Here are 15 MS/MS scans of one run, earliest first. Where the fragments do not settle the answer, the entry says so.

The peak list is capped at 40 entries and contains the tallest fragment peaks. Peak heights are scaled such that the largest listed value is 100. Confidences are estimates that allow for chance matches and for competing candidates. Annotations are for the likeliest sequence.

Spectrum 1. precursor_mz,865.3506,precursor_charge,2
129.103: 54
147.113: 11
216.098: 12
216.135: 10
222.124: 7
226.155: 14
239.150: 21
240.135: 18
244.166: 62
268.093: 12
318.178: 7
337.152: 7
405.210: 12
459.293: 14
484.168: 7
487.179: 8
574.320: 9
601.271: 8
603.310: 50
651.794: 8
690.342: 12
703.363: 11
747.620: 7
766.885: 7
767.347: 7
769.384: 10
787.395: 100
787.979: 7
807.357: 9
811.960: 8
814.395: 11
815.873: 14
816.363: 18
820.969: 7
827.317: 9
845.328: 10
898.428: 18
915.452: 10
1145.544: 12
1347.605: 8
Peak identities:
y1 147.113
y4 318.178
y5 405.210
y7 603.310
y8 690.342
y9 787.395
y10 915.452
y12 1145.544
y14 1347.605
b2 216.098
y1-H2O 129.103
y9-H2O 769.384
y10-NH3 898.428
b5-H3PO4 487.179
b8-H3PO4 845.328
precursor-H3PO4++ 816.363
Possible peptides:
  SQS(+79.97)SDTEQPSPTSGGGK: 70%
  S(+79.97)QSSDTEQPSPTSGGGK: 20%
  SQSS(+79.97)DTEQPSPTSGGGK: 10%
Species: Mus musculus
Neutral mass: 1728.687 Da

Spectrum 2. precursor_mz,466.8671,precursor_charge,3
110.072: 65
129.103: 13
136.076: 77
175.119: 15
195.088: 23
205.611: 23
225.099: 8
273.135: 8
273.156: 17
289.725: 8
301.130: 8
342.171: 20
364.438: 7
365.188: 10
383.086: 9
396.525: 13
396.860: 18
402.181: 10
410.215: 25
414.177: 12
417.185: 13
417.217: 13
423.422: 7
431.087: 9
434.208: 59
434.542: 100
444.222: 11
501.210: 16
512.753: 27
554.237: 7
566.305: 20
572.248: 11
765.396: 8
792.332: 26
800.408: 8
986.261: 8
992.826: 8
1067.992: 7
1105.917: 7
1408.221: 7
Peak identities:
b3 414.177
b4 501.210
b5 572.248
b7 792.332
y1-H2O 129.103
y3-H3PO4 273.156
y4-H3PO4 410.215
y4-H3PO4++ 205.611
y6-H3PO4 566.305
y7-H3PO4++ 365.188
y8-H3PO4 800.408
y9-H3PO4++ 444.222
y10-H3PO4++ 512.753
b5-H2O 554.237
precursor-H3PO4+++ 434.208
int(HG) 195.088
int(HS) 225.099
int(YH-CO) 273.135
int(YH) 301.130
H immonium 110.072
Y immonium 136.076
Possible peptides:
  (+42.01)-AYHSAYGVHGS(+79.97)K: 99%
Molecular formula: C59H84N17O21P
Monoisotopic mass: 1397.5765 Da
Cleavages seen: 4 of 11
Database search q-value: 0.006
Species: Mus musculus
Neutral mass: 1397.579 Da
Residues whose order the peaks leave open: A1-H3, Y6-G7, V8-K12

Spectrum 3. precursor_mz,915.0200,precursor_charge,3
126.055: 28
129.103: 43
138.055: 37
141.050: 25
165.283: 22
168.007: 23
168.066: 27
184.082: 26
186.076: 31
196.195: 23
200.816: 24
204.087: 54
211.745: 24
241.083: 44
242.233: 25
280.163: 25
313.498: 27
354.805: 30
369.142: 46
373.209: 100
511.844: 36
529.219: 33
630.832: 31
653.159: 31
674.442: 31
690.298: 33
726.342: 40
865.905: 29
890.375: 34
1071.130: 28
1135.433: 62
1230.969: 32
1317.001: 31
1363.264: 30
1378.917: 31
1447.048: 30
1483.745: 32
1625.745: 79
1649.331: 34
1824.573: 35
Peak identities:
y3 373.209
y6 690.298
y8 890.375
y21++ 1135.433
y1-H2O 129.103
b2-H2O 241.083
b3-H2O 369.142
Possible peptides:
  EEQSGPVDEKGNDS(+79.97)DGEAESDDPEK: 60%
Neutral mass: 2742.038 Da

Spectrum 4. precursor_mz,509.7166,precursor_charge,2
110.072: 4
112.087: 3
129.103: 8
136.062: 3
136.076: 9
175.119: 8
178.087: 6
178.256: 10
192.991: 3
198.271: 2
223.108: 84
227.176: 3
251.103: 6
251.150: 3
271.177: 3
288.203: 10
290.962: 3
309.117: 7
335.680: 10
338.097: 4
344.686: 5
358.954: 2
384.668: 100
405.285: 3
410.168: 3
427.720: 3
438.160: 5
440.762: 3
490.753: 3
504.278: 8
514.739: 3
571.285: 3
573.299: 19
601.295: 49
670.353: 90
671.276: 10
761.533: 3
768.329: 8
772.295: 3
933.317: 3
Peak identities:
y1 175.119
y2 288.203
y4 504.278
y5 671.276
y6 768.329
y6++ 384.668
b2 251.103
y2-NH3 271.177
y5-H3PO4 573.299
y6-H3PO4 670.353
y6-H3PO4++ 335.680
a2 223.108
R-NH3 immonium 112.087
Y immonium 136.076
Possible peptides:
  SYPS(+79.97)SELR: 98%
Molecular formula: C40H64N11O18P
Monoisotopic mass: 1017.4168 Da
Cleavages seen: 5 of 7
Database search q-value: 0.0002
Neutral mass: 1017.419 Da
Residues whose order the peaks leave open: S1-Y2, S5-E6

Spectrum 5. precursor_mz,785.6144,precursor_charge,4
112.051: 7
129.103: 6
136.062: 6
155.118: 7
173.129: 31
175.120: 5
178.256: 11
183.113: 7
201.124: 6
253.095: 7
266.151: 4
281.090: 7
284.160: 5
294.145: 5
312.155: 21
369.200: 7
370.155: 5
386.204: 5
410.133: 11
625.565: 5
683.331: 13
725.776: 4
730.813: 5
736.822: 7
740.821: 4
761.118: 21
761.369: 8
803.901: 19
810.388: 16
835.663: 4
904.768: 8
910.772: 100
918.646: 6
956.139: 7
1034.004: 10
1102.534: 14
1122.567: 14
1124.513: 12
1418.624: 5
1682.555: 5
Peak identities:
y1 175.120
y3 369.200
y8 810.388
y11 1122.567
y16++ 803.901
y22++ 1034.004
y23++ 1102.534
y28+++ 910.772
y28++++ 683.331
b2 281.090
b3 410.133
b2-H3PO4 183.113
b3-H3PO4 312.155
a2 253.095
precursor-H3PO4++++ 761.118
precursor-H3PO4++++ isotope 761.369
Possible peptides:
  S(+79.97)LEPSENVHGAGGAFPASQTPSKPASADGHR: 85%
Molecular formula: C129H200N41O49P
Monoisotopic mass: 3138.4156 Da
Cleavages seen: 9 of 30
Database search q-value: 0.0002
Species: Mus musculus
Neutral mass: 3138.428 Da
Residues whose order the peaks leave open: S1-L2, P4-V8, G10-F15, P16-T20, P21-K23, P24-D28, G29-H30

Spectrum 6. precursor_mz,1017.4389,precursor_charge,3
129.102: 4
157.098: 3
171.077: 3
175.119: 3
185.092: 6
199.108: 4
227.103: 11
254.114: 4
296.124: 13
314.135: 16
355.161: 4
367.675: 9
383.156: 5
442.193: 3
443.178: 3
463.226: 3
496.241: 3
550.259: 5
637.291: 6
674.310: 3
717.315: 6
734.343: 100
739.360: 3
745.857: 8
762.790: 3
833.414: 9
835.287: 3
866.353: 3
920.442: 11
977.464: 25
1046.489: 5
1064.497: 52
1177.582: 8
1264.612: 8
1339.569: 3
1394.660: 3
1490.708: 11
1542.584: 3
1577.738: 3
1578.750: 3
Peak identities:
y1 175.119
y5 463.226
y6 550.259
y7 637.291
y8 734.343
y8++ 367.675
y9 833.414
y10 920.442
y11 977.464
y12 1064.497
y13 1177.582
y14 1264.612
y16 1490.708
y16++ 745.857
y17 1577.738
y27++ 1339.569
y8-NH3 717.315
y12-H2O 1046.489
b3-H2O 355.161
b4-H3PO4 442.193
b7-H2O 835.287
b14-H2O 1542.584
int(PS-CO) 157.098
int(PS) 185.092
int(PE-CO) 199.108
int(PE) 227.103
int(PSE-H2O) 296.124
int(PSE) 314.135
int(PSEE) 443.178
y17 isotope 1578.750
Possible peptides:
  EDKS(+79.97)PSEESTTTTSPESISGSVPSSGSSGR: 55%
  EDKSPS(+79.97)EESTTTTSPESISGSVPSSGSSGR: 30%
  EDKSPSEES(+79.97)TTTTSPESISGSVPSSGSSGR: 5%
Species: Mus musculus
Neutral mass: 3049.295 Da

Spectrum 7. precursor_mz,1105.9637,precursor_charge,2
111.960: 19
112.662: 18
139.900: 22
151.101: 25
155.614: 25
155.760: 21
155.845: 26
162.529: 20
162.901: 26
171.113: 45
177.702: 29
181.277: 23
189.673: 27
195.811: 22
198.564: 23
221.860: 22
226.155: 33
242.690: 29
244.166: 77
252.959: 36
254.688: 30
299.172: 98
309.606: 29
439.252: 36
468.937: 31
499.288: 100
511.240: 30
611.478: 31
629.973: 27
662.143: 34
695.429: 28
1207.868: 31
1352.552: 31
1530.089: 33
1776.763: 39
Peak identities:
y2 244.166
y5 499.288
b2 171.113
b3 299.172
y2-H2O 226.155
Possible peptides:
  VAQVLS(+79.97)C(+57.02)EGEDEDEAPGTPK: 55%
Neutral mass: 2209.913 Da

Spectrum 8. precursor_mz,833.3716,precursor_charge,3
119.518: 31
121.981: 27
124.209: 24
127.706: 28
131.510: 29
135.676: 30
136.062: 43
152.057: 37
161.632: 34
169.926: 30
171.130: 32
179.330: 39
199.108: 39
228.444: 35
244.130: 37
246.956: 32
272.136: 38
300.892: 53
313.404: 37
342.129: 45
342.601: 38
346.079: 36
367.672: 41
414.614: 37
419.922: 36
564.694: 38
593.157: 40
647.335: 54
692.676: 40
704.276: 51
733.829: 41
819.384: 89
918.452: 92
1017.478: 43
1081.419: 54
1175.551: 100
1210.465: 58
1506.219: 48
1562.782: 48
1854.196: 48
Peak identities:
y6 647.335
y8 819.384
y9 918.452
y12 1175.551
b2 272.136
b9 1081.419
b10 1210.465
int(PED) 342.129
Possible peptides:
  RDSLTS(+79.97)PEDELGAEVGDEAGDKK: 60%
  RDSLT(+79.97)SPEDELGAEVGDEAGDKK: 20%
  RDS(+79.97)LTSPEDELGAEVGDEAGDKK: 10%
Species: Mus musculus
Neutral mass: 2497.093 Da

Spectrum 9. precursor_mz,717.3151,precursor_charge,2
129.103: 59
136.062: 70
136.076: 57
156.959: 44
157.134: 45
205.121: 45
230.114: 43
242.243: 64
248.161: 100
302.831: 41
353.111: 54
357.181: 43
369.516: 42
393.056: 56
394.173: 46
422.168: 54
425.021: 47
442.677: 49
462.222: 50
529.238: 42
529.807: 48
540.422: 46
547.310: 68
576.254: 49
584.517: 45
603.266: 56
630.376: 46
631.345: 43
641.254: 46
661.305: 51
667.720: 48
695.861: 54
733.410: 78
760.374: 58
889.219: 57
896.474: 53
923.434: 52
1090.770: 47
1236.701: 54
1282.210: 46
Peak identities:
y2 248.161
y5 547.310
y7 733.410
y8 896.474
y1-H2O 129.103
Y immonium 136.076
Possible peptides:
  ESGS(+79.97)PYSVLADTK: 75%
  ES(+79.97)GSPYSVLADTK: 15%
Neutral mass: 1432.616 Da

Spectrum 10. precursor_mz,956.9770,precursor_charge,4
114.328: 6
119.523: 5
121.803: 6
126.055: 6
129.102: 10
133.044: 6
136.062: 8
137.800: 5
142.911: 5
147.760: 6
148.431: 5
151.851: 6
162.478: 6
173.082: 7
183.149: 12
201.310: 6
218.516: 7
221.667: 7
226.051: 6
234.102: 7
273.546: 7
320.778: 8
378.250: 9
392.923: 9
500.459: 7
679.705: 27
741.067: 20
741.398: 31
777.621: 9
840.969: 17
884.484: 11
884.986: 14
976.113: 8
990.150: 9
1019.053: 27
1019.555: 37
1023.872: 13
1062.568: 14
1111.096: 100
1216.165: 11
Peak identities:
y16++ 840.969
y17++ 884.484
y20++ 1019.053
y20+++ 679.705
y21++ 1062.568
y22++ 1111.096
y22+++ 741.067
y24++ 1216.165
y22+++ isotope 741.398
y17++ isotope 884.986
y20++ isotope 1019.555
Possible peptides:
  IAKTPS(+79.97)PPEEPS(+79.97)PLPSPTASPNHTLAPASPAPVRPR: 25%
  IAKT(+79.97)PSPPEEPS(+79.97)PLPSPTASPNHTLAPASPAPVRPR: 20%
  IAKT(+79.97)PS(+79.97)PPEEPSPLPSPTASPNHTLAPASPAPVRPR: 15%
Neutral mass: 3823.879 Da

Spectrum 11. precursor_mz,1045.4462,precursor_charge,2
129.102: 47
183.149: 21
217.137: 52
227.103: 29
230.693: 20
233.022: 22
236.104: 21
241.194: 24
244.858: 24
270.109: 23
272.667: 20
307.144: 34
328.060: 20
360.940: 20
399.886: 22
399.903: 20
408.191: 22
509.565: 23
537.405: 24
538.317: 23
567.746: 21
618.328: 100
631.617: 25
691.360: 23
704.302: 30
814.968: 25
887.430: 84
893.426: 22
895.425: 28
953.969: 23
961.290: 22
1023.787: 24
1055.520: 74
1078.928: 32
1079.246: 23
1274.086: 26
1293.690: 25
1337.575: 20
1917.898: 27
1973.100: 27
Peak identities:
y2 307.144
y3 408.191
y5 618.328
y8 887.430
y10 1055.520
y1-H2O 129.102
y18-H3PO4++ 895.425
int(PGD) 270.109
Possible peptides:
  SDPEGGDS(+79.97)PLPAPGDPLTC(+57.02)K: 90%
Molecular formula: C84H133N22O36PS
Monoisotopic mass: 2088.8711 Da
Cleavages seen: 5 of 19
Species: Mus musculus
Neutral mass: 2088.878 Da
Residues whose order the peaks leave open: S1-L10, P11-A12, P13-D15, P16-L17, C19-K20

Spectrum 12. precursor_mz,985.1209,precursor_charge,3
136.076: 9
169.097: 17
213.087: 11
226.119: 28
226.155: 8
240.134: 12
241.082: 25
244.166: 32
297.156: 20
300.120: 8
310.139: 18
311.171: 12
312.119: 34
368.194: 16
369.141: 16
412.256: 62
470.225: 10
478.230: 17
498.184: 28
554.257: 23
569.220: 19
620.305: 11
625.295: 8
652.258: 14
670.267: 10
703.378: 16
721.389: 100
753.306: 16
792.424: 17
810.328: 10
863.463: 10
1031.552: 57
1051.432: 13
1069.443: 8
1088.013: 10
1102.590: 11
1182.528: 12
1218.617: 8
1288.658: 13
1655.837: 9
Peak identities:
y2 244.166
y4 412.256
y7 721.389
y8 792.424
y9 863.463
y11 1031.552
y12 1102.590
y14 1288.658
y18 1655.837
y2-H2O 226.155
y7-H2O 703.378
b2-H3PO4 241.082
b3-H3PO4 312.119
b4-H3PO4 369.141
b5-H3PO4 498.184
b6-H3PO4 569.220
b7-H3PO4 670.267
int(AP) 169.097
int(PD) 213.087
int(PQ) 226.119
int(APA) 240.134
int(PQA) 297.156
int(PPD) 310.139
int(APAA) 311.171
int(PQAA) 368.194
int(PPDPA) 478.230
int(PQAAAD) 554.257
Possible peptides:
  (+42.01)-S(+79.97)EAGEATTGGTTLPQAAADAPAAAPPDPAPK: 99%
Molecular formula: C122H194N33O50P
Monoisotopic mass: 2952.3390 Da
Cleavages seen: 9 of 30
Species: Mus musculus
Neutral mass: 2952.341 Da
Residues whose order the peaks leave open: S1-L13, P14-A17, A18-D19, P21-A22, P25-D27, P28-A29, P30-K31

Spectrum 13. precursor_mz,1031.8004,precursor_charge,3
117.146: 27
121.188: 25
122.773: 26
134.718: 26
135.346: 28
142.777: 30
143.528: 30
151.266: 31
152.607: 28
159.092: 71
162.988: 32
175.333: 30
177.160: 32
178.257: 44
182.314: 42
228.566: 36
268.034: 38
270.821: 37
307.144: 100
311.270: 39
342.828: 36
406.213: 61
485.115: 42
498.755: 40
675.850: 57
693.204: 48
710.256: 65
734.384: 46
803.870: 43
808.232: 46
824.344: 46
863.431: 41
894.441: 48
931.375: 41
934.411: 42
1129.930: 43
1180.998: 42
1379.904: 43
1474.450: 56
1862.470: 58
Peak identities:
y2 307.144
y3 406.213
y6 734.384
y7 863.431
y16++ 894.441
b5 693.204
b6 808.232
b6-H3PO4 710.256
W immonium 159.092
Possible peptides:
  S(+79.97)C(+57.02)HDLDLLGQSPGWGQTQAVETNIVC(+57.02)K: 90%
Molecular formula: C127H202N37O47PS2
Monoisotopic mass: 3092.3733 Da
Cleavages seen: 7 of 26
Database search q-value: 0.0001
Species: Mus musculus
Neutral mass: 3092.379 Da
Residues whose order the peaks leave open: S1-L5, L7-S11, P12-V20, T22-I24, C26-K27

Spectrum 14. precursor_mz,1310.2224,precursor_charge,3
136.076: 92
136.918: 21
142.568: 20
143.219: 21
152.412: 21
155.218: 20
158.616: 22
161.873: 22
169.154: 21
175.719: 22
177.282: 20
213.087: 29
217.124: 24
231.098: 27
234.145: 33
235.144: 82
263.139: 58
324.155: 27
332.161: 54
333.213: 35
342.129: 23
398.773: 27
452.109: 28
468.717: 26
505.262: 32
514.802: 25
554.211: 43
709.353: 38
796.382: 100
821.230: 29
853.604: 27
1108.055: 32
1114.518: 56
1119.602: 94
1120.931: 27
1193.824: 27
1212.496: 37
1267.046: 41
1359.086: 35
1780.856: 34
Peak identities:
y2 234.145
y3 333.213
y5 505.262
y7 709.353
y8 796.382
y11 1119.602
y23++ 1267.046
y25++ 1359.086
b11 1212.496
b11-H3PO4 1114.518
int(PPE) 324.155
int(PED) 342.129
int(PPEDD) 554.211
Possible peptides:
  LPQSGSQSS(+79.97)M(+15.99)IPSPPEDDEEEDNDEPLLSGFGDVSK: 15%
  LPQSGSQS(+79.97)SM(+15.99)IPSPPEDDEEEDNDEPLLSGFGDVSK: 15%
  LPQS(+79.97)GSQSSM(+15.99)IPSPPEDDEEEDNDEPLLSGFGDVSK: 15%
  LPQSGS(+79.97)QSSM(+15.99)IPSPPEDDEEEDNDEPLLSGFGDVSK: 15%
Neutral mass: 3927.645 Da

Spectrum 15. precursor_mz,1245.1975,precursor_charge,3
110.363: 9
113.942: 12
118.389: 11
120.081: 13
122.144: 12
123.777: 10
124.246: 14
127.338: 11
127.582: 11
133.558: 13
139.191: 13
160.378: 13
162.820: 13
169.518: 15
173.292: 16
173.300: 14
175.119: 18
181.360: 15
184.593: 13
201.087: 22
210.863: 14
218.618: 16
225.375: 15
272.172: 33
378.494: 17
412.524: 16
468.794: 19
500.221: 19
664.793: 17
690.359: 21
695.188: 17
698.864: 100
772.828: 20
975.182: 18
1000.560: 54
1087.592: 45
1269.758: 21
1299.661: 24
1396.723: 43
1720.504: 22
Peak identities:
y1 175.119
y2 272.172
y9 1000.560
y10 1087.592
y12 1299.661
y13 1396.723
y13++ 698.864
b2 201.087
y13-NH3++ 690.359
F immonium 120.081
Possible peptides:
  AEEEEC(+57.02)ENDGVGGSLLC(+57.02)SY(+79.97)GTPPDSPGNLLSFPR: 30%
  AEEEEC(+57.02)ENDGVGGSLLC(+57.02)S(+79.97)YGTPPDSPGNLLSFPR: 15%
  AEEEEC(+57.02)ENDGVGGS(+79.97)LLC(+57.02)SYGTPPDSPGNLLSFPR: 10%
  AEEEEC(+57.02)ENDGVGGSLLC(+57.02)SYGT(+79.97)PPDSPGNLLSFPR: 5%
Neutral mass: 3732.571 Da

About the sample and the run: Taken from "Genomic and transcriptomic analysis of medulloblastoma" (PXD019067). Sampled organism(s): Mus musculus. The study asks how loss of the nuclear-envelope phosphatase CTDNEP1 drives MYC-amplified medulloblastoma. Label-free phosphoproteomics compared primary cerebellar neural progenitor cells from Ctdnep1 conditional knockout mice with control mice to find candidate CTDNEP1 substrates. Primary cerebellar neural progenitor cells, trypsin digestion, phosphopeptide analysis; nano-LC (EASY-nLC 1200, PepMap C18, 260 min gradient) on Orbitrap Fusion Lumos, data-dependent HCD MS/MS, label-free; PEAKS Studio 8.5. Sample conditions: material: cerebellar neural progenitor cells (primary culture); extract: phosphopeptides. For digestion, trypsin was used.